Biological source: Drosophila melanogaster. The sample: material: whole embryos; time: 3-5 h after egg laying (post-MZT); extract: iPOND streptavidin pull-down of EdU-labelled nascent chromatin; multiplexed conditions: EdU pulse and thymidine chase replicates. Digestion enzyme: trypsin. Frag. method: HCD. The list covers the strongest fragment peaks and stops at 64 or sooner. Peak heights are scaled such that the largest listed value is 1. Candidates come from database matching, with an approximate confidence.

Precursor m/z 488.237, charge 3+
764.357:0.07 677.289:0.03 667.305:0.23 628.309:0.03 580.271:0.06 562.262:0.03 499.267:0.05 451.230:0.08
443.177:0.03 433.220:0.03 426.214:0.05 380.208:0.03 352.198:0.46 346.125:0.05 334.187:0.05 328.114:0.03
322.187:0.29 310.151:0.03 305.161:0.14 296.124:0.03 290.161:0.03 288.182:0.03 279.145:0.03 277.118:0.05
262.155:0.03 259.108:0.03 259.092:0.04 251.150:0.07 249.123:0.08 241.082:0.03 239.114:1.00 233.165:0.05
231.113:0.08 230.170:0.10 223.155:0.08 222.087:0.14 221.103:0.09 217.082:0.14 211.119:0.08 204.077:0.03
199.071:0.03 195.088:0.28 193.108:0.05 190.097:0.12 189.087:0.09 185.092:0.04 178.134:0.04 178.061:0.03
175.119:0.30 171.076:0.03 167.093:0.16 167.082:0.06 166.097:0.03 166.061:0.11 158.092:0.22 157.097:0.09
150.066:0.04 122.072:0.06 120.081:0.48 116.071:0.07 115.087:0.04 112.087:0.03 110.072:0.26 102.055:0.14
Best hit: THIFEAPSEEFR
P(correct): 0.99
Modifications: none
Elemental formula: C66H95N17O21
Backbone bonds with an ion: 10 of 11
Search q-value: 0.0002
Protein match: ENL/AF9-related, isoform B (ear, A0A0B4KG69)
Position in protein: 118-129
Species: Drosophila melanogaster
Residues the ladder does not order: T1-H2
Peak labels: {"y1": 175.119, "y2": 322.187, "y3": 451.230, "y4": 580.271, "y5": 667.305, "y6": 764.357, "b2": 239.114, "b3": 352.198, "b4": 499.267, "b5": 628.309, "y1-NH3": 158.092, "y2-NH3": 305.161, "y3-H2O": 433.220, "y4-H2O": 562.262, "b2-H2O": 221.103, "b3-H2O": 334.187, "a2": 211.119, "internal-PS-CO": 157.097, "internal-PS-H2O": 167.082, "internal-PS": 185.092, "internal-SE-CO": 189.087, "internal-SE-H2O": 199.071, "internal-SE": 217.082, "internal-HI-CO": 223.155, "internal-EE-H2O": 241.082, "internal-FE-CO": 249.123, "internal-HI": 251.150, "internal-EE": 259.092, "internal-FE-H2O": 259.108, "internal-FE": 277.118, "internal-SEE-H2O": 328.114, "internal-SEE": 346.125, "internal-PSEE": 443.177, "E immonium": 102.055, "H immonium": 110.072, "R-NH3 immonium": 112.087, "F immonium": 120.081}